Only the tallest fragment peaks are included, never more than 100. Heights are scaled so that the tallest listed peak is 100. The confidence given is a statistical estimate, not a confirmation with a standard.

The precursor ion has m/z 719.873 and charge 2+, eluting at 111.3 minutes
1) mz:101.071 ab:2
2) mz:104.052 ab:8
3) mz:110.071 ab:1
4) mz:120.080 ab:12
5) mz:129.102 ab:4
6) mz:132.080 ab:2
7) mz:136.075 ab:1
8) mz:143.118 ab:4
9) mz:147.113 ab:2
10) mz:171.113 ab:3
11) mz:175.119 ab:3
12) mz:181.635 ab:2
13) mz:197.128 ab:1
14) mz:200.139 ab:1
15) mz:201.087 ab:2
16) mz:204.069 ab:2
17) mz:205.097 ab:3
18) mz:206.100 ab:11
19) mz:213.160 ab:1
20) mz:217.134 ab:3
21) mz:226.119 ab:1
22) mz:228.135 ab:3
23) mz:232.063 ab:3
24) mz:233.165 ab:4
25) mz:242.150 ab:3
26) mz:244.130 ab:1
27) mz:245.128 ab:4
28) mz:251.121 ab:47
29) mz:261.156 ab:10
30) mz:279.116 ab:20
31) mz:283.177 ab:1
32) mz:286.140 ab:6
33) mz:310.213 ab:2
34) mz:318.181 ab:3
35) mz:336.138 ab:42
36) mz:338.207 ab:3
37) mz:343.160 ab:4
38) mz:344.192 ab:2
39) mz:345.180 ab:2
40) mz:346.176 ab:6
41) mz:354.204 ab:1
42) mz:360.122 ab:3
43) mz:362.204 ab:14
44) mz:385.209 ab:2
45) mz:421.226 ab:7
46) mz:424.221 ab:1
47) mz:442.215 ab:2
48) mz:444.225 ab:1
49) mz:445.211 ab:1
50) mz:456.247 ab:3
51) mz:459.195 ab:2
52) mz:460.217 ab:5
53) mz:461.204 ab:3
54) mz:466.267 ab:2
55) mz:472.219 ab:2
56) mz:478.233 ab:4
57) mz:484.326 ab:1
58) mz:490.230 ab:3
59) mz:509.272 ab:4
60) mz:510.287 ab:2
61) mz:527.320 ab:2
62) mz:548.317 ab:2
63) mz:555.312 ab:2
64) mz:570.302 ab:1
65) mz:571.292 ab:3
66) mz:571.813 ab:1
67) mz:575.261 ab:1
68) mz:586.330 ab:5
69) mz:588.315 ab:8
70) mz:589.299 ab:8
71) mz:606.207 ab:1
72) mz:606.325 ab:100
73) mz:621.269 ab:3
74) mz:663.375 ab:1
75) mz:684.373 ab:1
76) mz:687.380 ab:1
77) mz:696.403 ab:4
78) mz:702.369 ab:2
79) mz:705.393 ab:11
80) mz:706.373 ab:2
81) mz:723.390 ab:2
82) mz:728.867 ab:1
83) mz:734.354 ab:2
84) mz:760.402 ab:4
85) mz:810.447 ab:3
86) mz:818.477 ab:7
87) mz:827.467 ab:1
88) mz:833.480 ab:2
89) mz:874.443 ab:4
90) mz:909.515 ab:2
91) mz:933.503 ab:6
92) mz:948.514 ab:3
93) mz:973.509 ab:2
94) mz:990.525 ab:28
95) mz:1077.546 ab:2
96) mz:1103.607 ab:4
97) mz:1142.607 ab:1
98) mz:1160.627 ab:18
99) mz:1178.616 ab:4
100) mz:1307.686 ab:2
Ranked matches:
  MFGLGDLVPFTNK (firm, 99%)
Elemental formula: C67H103N15O18S | Calculated mass: 1437.7326 Da | Peptide ends: one end was not made by the enzyme | Order taken from the database: M1-F2
Marked peaks: y5 606.325; a2 251.121; b3 336.138; y9 990.525; b2 279.116; y11 1160.627; y3 362.204; immonium F 120.080; y6 705.393; y2 261.156; y5-H2O 588.315; immonium M 104.052; y5-NH3 589.299; y7 818.477; int(LGD) 286.140; y8 933.503; int(PFT) 346.176; int(PFTN) 460.217; y1-H2O 129.102; int(GL-CO) 143.118; int(GLGD) 343.160; y10 1103.607; y4 509.272; int(PF) 245.128; int(FG) 205.097; int(GL) 171.113; int(PF-CO) 217.134; int(FGL) 318.181; int(GLG) 228.135; b6 621.269; y1 147.113; b10 1077.546; int(GDLV) 385.209; y3-H2O 344.192; b7 734.354; y3-NH3 345.180; int(LVP) 310.213; y6-H2O 687.380; y2-NH3 244.130; int(VP) 197.128; int(LV) 213.160; y11-H2O++ 571.813

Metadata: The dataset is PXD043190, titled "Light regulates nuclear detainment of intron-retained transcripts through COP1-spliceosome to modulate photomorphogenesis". The sample was sourced from Arabidopsis thaliana. Sample conditions: genotype: DCS3 overexpression (HA tag); treatment: immunoprecipitation bait DCS3 (HA tag). The proteins were cleaved with trypsin. Spectra were acquired by HCD fragmentation; the instrument was Orbitrap Fusion.